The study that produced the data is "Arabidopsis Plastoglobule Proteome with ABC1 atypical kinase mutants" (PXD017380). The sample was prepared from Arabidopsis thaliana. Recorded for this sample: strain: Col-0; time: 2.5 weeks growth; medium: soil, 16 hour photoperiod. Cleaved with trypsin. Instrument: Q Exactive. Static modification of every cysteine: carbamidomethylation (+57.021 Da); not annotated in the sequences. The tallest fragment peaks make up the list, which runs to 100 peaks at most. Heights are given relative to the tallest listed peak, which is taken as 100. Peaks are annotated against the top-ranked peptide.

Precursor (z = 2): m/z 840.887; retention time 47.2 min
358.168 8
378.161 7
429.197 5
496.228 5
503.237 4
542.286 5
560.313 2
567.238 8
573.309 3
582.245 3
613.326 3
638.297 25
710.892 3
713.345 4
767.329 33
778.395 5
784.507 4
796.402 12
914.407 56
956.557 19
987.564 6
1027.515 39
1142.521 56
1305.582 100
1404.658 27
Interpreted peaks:
y6	638.297
y8 +FE	914.407
y10 +DL	1142.521
y11 +Y	1305.582
y12 +V	1404.658
Best match: EFVYDLFEAATGM(diox)R (prob. 35%)